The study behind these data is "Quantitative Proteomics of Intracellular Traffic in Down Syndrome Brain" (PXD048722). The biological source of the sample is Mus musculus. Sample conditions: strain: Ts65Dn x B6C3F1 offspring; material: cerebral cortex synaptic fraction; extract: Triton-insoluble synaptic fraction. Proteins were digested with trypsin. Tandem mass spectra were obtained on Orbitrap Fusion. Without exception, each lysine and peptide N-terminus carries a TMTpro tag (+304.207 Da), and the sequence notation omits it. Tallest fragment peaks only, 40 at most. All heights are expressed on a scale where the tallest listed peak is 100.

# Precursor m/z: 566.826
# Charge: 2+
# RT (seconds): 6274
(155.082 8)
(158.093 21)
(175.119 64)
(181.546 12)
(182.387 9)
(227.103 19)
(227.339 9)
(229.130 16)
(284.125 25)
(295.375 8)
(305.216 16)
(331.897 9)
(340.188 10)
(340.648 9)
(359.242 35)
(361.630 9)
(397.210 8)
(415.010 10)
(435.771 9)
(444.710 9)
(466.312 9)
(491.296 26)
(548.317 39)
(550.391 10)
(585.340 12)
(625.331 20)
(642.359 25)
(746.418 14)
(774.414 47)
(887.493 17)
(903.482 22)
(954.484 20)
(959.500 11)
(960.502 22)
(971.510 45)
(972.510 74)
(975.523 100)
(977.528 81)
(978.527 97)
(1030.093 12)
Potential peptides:
  WGPELAR	fairly high
Mods: only the fixed ones; Monoisotopic mass: 1131.6361 Da; Matched intensity: 39%; Bonds covered: 5 of 6; Measured neutral mass: 1131.637 Da; Residues the ladder does not order: P3-E4
Identified fragments: 158.093: y1-NH3, 175.119: y1, 229.130: y2-NH3, 284.125: int GPE, 305.216: intact tag, 340.188: int PEL, 359.242: y3, 397.210: int GPEL, 491.296: b1, 548.317: b2, 585.340: y5, 625.331: y6-NH3, 642.359: y6, 746.418: a4, 774.414: b4, 887.493: b5